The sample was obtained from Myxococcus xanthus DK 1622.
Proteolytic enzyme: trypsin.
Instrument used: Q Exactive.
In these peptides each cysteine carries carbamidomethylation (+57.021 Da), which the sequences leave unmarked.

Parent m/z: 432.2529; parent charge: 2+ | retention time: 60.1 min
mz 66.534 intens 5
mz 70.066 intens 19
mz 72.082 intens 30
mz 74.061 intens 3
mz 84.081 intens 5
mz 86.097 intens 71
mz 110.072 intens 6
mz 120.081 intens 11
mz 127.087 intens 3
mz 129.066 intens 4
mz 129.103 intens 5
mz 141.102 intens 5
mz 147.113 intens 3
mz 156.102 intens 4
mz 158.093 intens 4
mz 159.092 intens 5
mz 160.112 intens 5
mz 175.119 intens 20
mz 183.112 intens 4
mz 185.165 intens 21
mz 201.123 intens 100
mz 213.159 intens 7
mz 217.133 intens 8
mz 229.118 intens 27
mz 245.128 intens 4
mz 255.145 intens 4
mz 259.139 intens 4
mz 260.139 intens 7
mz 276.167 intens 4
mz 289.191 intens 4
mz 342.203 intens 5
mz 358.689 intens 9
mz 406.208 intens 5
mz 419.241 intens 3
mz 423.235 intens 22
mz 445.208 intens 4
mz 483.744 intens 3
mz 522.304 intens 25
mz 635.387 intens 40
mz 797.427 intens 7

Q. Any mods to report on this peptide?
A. No, nothing to report.

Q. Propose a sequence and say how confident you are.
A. DILVFTR
Match probability: 99%

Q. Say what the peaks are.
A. 72.082: V immonium, 74.061: T immonium, 86.097: L/I immonium, 120.081: F immonium, 158.093: y1-NH3, 175.119: y1, 185.165: LV-CO internal, 201.123: a2, 213.159: LV internal, 229.118: b2, 259.139: y2-NH3, 276.167: y2, 342.203: b3, 406.208: y3-NH3, 423.235: y3, 522.304: y4, 635.387: y5

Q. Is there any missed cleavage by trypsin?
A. None present.

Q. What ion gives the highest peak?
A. That's a2 at m/z 201.123, in other words the first 2 residues (DI), charge 1+, minus CO.

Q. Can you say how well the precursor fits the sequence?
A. Referenced to the computed m/z of 432.2529, the error is 0.0 ppm.